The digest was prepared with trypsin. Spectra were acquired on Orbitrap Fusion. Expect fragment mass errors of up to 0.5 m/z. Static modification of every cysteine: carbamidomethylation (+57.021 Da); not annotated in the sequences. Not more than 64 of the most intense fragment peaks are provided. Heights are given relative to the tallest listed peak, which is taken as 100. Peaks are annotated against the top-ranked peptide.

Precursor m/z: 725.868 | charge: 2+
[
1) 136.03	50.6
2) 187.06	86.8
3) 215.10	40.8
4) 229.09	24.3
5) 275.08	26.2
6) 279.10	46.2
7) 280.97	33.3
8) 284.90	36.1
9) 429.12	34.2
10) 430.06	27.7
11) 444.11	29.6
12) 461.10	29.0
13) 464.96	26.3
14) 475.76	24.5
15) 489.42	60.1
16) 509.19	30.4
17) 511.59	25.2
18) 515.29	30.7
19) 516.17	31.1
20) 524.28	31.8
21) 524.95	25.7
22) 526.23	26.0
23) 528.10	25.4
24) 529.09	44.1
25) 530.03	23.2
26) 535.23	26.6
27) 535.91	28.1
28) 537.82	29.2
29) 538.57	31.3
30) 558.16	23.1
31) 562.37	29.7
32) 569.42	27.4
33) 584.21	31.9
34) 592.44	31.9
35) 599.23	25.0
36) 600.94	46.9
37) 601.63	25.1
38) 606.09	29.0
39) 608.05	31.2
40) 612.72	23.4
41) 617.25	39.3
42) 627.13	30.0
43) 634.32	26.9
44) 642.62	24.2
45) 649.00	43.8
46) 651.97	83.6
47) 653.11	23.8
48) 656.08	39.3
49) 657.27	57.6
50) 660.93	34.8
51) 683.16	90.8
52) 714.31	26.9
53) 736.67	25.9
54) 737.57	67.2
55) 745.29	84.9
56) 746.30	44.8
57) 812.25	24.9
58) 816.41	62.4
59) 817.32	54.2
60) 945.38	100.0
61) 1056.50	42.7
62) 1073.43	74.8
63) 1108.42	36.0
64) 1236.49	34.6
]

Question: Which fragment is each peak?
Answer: 617.25 -> y5; 745.29 -> y6; 816.41 -> y7; 945.38 -> y8; 1073.43 -> y9; 1236.49 -> y10; 215.10 -> b2; 599.23 -> y5-H2O; 187.06 -> a2; 136.03 -> Imm-Y; 746.30 -> y6 iso1

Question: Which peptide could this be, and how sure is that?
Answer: TLYQEAQSQINR - very high

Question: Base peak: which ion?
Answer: The annotation at m/z 945.38 is y8, which stands for the last 8 residues (EAQSQINR), charge 1+.

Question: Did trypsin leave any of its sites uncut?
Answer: No missed sites.

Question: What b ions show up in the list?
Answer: b2.